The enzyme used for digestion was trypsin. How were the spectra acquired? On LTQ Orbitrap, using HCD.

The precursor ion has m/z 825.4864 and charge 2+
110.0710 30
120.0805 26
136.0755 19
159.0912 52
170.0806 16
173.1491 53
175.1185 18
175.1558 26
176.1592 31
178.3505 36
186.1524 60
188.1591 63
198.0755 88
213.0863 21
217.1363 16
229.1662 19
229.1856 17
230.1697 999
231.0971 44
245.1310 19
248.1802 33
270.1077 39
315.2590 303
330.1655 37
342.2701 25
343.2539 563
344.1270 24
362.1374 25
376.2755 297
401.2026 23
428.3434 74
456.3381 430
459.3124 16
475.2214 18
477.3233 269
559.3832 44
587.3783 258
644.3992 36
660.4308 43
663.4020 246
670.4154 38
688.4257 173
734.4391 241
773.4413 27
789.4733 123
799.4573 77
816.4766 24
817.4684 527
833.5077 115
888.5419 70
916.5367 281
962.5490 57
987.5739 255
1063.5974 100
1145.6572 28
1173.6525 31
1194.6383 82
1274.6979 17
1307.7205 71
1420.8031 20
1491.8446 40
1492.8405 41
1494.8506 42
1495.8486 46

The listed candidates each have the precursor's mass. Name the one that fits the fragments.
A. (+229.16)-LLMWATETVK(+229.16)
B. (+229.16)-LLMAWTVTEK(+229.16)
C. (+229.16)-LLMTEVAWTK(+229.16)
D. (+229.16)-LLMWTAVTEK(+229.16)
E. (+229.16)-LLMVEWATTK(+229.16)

C: (+229.16)-LLMTEVAWTK(+229.16).

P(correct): 99%
Interpreted peaks:
- 159.0912: Imm-W
- 213.0863: internal-TE-H2O
- 217.1363: internal-LM-CO
- 230.1697: tag ion
- 231.0971: internal-TE
- 245.1310: internal-LM
- 315.2590: a(1)
- 330.1655: internal-TEV
- 343.2539: b(1)
- 344.1270: internal-MTE-H2O
- 362.1374: internal-MTE
- 376.2755: y(1)
- 401.2026: internal-TEVA
- 428.3434: a(2)
- 456.3381: b(2)
- 459.3124: y(2)-H2O
- 475.2214: internal-LMTE
- 477.3233: y(2)
- 559.3832: a(3)
- 587.3783: b(3)
- 660.4308: a(4)
- 663.4020: y(3)
- 670.4154: b(4)-H2O
- 688.4257: b(4)
- 734.4391: y(4)
- 789.4733: a(5)
- 799.4573: b(5)-H2O
- 816.4766: prec-H2O++
- 817.4684: b(5)
- 833.5077: y(5)
- 888.5419: a(6)
- 916.5367: b(6)
- 962.5490: y(6)
- 987.5739: b(7)
- 1063.5974: y(7)
- 1145.6572: a(8)
- 1173.6525: b(8)
- 1194.6383: y(8)
- 1274.6979: b(9)
- 1307.7205: y(9)